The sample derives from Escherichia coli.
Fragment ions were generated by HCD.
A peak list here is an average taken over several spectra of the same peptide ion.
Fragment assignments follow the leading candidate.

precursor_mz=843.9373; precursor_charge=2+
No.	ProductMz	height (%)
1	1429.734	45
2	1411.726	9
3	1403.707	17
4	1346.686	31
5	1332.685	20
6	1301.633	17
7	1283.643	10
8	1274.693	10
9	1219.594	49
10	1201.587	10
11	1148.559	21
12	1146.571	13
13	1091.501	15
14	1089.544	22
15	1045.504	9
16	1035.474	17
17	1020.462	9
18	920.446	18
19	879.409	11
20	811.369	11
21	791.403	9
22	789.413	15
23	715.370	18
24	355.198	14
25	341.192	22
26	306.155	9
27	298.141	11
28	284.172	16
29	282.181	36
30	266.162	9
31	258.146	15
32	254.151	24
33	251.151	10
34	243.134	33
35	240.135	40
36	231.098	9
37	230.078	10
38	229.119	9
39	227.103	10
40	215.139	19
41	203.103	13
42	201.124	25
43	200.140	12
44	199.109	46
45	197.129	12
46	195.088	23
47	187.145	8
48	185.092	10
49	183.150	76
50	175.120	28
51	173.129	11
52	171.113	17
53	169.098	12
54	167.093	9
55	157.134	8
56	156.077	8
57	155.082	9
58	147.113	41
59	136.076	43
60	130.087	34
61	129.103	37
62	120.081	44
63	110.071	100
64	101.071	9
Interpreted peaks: y1 at 147.113, y2 at 284.172, y3 at 341.192, y8 at 920.446, y9 at 1035.474, y10 at 1148.559, y11 at 1219.594, y12 at 1332.685, y13 at 1429.734, y13 2+ at 715.370, b3 at 258.146, b4 at 355.198, b13 at 1346.686, b14 at 1403.707, y1-H2O at 129.103, y1-NH3 at 130.087, y2-H2O at 266.162, y11-H2O at 1201.587, y13-H2O at 1411.726, b3-H2O at 240.135, internal GH-CO at 167.093, internal SL-CO at 173.129, internal IT-CO at 187.145, internal GH at 195.088, internal IT-H2O at 197.129, internal SL at 201.124, internal IT at 215.139, internal LD at 229.119, internal PIA at 282.181, imm. H at 110.071
Match: GSLPIALDEVITDGHK with a sodium ion in place of a proton (+21.982 Da) (unlocalised) (99%)
Taxon: Escherichia coli